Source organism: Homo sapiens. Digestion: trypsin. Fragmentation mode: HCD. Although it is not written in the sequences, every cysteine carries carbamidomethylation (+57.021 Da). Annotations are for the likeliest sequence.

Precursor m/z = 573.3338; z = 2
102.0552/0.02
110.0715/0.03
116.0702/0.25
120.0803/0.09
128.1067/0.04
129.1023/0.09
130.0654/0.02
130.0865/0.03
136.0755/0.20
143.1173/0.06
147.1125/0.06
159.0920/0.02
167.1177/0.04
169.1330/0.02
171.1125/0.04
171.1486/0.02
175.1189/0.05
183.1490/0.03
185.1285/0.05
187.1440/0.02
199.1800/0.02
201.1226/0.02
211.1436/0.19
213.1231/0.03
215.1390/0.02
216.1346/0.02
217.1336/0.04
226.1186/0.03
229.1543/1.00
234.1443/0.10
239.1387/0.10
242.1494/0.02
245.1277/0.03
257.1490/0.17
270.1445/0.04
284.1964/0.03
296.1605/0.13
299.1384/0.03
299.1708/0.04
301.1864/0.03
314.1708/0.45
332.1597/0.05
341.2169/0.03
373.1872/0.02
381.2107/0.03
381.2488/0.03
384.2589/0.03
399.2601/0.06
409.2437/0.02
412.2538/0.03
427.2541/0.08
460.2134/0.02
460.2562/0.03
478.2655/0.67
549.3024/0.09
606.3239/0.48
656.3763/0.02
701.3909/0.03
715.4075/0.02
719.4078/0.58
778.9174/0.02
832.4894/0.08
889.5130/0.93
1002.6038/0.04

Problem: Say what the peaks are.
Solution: {"y1": 147.11, "y2": 234.14, "y3": 381.21, "y4": 478.27, "y5": 549.30, "y6": 606.32, "y7": 719.41, "y8": 832.49, "y9": 889.51, "y10": 1002.60, "b2": 257.15, "b3": 314.17, "b4": 427.25, "y1-18": 129.10, "y1-17": 130.09, "y2-18": 216.13, "y4-18": 460.26, "y7-18": 701.39, "b2-18": 239.14, "b3-18": 296.16, "b4-18": 409.24, "a1": 116.07, "a2": 229.15, "a4": 399.26, "int. IG-28": 143.12, "int. IG": 171.11, "int. PF-28": 217.13, "int. GAP": 226.12, "int. IGA": 242.15, "int. PF": 245.13, "int. IGI": 284.20, "int. PFS": 332.16, "int. GIIG": 341.22, "int. GAPF": 373.19, "immonium F": 120.08}

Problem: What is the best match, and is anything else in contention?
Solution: [Acetyl]-TIGIIGAPFSK
Estimated confidence: 0.99

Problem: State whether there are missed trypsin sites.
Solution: Zero.

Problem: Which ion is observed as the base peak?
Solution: m/z: 229.1543 | Ion: a2 | Description: the first 2 residues (TI), charge 1+, minus CO

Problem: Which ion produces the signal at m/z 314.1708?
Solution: The ion observed at m/z 314.1708 is b3. It represents the first 3 residues (TIG), charge 1+.